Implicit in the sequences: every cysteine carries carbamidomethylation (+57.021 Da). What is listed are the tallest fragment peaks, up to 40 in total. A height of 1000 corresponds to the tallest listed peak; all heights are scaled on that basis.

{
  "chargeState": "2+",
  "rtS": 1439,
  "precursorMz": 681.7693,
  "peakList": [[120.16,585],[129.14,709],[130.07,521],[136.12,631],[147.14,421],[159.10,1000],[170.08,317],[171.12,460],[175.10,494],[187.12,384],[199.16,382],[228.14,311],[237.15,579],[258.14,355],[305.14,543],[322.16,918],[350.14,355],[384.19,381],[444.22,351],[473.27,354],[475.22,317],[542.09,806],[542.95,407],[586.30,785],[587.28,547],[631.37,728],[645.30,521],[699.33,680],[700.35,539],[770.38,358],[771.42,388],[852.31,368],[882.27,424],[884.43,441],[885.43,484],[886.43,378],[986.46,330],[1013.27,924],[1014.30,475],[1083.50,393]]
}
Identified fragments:
F immonium 120.16
y1-H2O 129.14
Y immonium 136.12
y1 147.14
a2 322.16
b2 350.14
y7 882.27
y8 1013.27
y8 iso1 1014.30
What it could be:
1. WYMNFDDDEK | 90%
Share of listed intensity explained: 27%
Bonds covered: 3 of 9
Protein's organism: Drosophila melanogaster

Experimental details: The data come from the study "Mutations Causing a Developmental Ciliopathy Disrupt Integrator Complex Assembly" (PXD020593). Species in the dataset: Drosophila melanogaster and Homo sapiens. Proteolysis: trypsin. Recorded on Orbitrap Fusion. The fragment scans are low resolution (about ±0.5 m/z).